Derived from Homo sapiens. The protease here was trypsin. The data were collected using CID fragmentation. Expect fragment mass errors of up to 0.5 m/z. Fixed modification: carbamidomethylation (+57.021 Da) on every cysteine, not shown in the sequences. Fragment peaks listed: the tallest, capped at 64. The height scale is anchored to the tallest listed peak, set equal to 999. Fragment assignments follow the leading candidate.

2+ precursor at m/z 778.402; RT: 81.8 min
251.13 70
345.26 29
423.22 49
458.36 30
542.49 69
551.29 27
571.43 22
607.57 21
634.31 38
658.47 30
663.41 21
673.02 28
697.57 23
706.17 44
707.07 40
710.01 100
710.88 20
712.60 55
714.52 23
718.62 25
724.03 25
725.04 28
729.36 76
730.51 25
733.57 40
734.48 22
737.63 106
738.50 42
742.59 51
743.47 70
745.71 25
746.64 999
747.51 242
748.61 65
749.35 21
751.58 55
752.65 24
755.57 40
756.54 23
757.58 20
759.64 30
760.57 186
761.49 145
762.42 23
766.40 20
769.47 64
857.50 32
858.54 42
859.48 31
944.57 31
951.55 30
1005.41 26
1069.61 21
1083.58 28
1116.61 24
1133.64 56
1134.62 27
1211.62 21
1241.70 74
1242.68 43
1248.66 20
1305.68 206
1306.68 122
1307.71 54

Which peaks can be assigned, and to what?
345.26 y3, 458.36 y4, 571.43 y5, 658.47 y6, 858.54 y8, 1133.64 y10, 1248.66 y11, 1305.68 y12, 710.01 y13 2+, 251.13 b2, 423.22 b4, 551.29 b5, 1211.62 b11, 1116.61 y10-NH3, 769.47 precursor-H2O 2+, 1134.62 y10 13C, 1306.68 y12 13C

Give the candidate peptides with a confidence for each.
* HLGDQM[Oxidation]EASLLAVR | near certain

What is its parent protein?
FYVE and coiled-coil domain-containing protein 1 (FYCO1, Q9BQS8), residues 672 to 685.

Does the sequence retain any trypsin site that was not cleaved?
Zero missed sites.

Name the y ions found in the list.
y3, y4, y5, y6, y8, y10, y11, y12 and y13.